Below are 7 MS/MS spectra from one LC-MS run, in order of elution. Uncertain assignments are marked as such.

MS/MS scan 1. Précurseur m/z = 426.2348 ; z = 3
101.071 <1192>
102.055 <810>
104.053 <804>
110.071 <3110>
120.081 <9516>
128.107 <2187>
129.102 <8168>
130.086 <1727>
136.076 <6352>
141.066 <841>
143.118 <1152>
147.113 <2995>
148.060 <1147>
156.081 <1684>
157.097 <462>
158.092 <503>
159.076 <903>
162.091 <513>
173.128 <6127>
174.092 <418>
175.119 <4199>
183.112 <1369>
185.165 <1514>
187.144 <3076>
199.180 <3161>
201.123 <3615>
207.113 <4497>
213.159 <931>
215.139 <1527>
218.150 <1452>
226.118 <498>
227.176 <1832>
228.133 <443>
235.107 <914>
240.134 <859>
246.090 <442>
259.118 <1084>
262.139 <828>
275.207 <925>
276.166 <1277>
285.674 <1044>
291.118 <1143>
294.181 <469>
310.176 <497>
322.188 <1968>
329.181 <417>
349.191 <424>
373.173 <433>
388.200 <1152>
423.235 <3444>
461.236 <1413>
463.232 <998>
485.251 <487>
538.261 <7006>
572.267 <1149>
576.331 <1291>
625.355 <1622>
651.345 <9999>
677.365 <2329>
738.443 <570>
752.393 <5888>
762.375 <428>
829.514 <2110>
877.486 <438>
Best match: not identified

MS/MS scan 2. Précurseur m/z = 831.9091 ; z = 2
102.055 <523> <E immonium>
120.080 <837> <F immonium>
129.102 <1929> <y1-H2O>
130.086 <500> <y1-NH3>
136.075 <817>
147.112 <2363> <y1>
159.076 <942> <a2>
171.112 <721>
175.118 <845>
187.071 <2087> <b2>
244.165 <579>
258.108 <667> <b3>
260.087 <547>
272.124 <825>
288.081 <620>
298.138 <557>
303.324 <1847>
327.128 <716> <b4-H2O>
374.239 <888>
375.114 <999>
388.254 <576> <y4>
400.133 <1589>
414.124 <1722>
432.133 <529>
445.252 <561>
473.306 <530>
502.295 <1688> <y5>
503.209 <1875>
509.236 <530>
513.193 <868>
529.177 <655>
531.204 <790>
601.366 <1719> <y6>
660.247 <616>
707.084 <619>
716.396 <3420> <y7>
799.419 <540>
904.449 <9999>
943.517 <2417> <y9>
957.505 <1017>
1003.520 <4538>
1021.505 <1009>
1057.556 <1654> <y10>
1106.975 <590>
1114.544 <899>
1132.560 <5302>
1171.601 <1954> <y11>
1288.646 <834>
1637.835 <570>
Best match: GEASFNNINDVNGALK
Probability correct: 99%
PTMs: none
Elemental formula: C70H111N21O26
Bonds covered: 10 of 15
Order not shown by the fragments: G1-E2, S4-F5, I8-N9, G13-L15

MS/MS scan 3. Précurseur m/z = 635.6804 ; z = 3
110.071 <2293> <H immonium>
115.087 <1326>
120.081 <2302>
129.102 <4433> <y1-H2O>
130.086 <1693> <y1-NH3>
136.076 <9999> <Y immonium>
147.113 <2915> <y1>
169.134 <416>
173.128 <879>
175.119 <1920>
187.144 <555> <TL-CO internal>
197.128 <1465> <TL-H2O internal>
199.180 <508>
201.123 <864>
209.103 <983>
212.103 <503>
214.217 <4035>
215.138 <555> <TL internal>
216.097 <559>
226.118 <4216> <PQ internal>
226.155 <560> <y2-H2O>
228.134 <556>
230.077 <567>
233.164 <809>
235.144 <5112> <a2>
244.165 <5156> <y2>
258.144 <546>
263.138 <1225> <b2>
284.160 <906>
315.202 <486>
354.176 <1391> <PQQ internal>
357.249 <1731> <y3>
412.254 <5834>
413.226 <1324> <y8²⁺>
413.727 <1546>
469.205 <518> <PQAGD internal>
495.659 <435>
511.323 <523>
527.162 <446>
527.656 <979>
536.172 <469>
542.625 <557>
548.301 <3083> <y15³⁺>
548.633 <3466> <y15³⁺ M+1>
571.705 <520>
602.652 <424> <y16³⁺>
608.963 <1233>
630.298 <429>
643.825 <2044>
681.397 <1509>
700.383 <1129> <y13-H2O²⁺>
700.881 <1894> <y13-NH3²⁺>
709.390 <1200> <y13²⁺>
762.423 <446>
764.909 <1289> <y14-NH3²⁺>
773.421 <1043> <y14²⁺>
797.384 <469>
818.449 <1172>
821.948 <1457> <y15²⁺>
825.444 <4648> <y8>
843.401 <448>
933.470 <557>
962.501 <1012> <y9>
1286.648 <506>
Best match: VYPQQTLLHPQAGDLPK
Probability correct: 98%
PTMs: none
Elemental formula: C87H137N23O25
Bonds covered: 9 of 16
Order not shown by the fragments: Q5-L8, P10-D14

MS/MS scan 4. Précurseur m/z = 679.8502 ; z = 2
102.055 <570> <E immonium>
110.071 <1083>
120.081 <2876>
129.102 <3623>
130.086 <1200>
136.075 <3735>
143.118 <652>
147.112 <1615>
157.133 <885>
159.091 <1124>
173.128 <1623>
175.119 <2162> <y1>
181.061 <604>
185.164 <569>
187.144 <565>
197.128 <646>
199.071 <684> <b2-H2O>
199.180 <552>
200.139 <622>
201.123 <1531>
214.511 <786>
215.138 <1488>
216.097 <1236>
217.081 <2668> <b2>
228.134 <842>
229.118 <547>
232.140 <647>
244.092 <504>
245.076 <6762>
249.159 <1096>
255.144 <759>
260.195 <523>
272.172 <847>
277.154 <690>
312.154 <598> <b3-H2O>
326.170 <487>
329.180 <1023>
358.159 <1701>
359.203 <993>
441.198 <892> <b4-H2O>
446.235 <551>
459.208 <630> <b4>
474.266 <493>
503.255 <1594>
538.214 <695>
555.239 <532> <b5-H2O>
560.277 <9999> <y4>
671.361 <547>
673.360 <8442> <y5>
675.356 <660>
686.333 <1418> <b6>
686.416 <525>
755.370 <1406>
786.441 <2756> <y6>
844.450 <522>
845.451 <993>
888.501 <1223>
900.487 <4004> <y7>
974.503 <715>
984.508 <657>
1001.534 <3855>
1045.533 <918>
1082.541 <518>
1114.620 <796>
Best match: SELENLLQQER
Probability correct: 95%
PTMs: none
Elemental formula: C56H95N17O22
Bonds covered: 6 of 10
Order not shown by the fragments: S1-E2, L3-E4, Q8-E10

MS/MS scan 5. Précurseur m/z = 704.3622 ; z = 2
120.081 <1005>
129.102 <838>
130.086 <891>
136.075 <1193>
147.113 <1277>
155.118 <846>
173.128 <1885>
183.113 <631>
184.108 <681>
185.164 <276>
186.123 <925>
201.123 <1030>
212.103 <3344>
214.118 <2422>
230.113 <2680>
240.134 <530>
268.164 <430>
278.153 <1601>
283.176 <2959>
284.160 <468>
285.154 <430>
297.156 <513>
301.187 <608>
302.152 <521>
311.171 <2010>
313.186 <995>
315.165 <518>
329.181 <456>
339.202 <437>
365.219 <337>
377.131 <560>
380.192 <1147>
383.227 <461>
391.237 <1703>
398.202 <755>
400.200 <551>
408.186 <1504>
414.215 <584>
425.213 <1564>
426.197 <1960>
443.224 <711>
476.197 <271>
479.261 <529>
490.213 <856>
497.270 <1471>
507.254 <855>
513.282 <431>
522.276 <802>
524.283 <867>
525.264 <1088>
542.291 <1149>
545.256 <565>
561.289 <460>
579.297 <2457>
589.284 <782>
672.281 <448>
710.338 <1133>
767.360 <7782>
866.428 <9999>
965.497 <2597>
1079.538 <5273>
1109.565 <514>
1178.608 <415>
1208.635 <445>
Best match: not identified

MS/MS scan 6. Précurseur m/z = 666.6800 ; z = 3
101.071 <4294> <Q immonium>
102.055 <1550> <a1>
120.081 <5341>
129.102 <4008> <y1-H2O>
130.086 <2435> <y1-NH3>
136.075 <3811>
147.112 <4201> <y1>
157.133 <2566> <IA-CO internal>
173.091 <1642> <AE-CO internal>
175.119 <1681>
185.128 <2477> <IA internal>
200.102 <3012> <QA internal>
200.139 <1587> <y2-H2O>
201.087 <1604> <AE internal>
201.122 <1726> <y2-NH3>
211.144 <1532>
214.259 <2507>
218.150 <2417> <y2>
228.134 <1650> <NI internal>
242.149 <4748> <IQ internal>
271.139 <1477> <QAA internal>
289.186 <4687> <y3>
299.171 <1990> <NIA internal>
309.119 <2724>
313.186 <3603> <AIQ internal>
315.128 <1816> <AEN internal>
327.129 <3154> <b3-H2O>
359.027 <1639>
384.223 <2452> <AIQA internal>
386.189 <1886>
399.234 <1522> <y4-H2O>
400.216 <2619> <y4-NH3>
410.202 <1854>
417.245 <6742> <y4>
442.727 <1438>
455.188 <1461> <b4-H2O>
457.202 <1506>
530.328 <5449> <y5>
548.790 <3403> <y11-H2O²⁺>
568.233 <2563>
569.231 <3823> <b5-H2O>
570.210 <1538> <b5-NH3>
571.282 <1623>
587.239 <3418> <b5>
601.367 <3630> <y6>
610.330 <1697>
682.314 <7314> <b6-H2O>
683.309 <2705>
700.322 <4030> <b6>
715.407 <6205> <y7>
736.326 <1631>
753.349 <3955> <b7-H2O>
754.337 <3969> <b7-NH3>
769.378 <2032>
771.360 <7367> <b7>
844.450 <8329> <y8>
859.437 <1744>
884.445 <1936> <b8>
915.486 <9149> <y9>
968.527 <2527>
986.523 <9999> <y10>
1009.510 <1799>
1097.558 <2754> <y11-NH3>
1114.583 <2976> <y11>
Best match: ESQQNIAIQAAENAIQAAK
Probability correct: 99%
PTMs: none
Elemental formula: C83H140N26O31
Bonds covered: 14 of 18
Order not shown by the fragments: E1-N5

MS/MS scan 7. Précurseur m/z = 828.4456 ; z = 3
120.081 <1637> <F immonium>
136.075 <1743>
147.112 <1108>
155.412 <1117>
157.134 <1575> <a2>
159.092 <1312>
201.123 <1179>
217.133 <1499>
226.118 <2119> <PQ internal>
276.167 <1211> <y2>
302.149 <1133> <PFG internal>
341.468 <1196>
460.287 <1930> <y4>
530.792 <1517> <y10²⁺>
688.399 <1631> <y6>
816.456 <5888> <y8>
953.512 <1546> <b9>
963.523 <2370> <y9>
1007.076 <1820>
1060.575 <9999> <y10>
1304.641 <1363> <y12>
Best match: ALAMEPQVLLLDEPFGALDALTR
Probability correct: 90%
PTMs: none
Elemental formula: C112H183N27O34S
Bonds covered: 8 of 22
Order not shown by the fragments: A1-L9, D12-E13, G16-A17, L18-D19, A20-L21, T22-R23

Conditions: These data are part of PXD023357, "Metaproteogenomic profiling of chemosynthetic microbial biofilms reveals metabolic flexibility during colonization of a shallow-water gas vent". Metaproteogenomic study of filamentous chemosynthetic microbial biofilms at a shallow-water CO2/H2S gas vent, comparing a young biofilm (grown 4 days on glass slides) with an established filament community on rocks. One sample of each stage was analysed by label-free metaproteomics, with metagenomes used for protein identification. Sample conditions: organism: microbial mat metagenome (Epsilon- and Gammaproteobacteria); material: filamentous microbial biofilm; setting: shallow-water marine gas vent, about 3 m depth; extract: total protein, Laemmli buffer and urea, in-gel trypsin digest; method: label-free nanoLC-MS/MS, C18, Q Exactive HF, data-dependent acquisition. The digest was prepared with trypsin.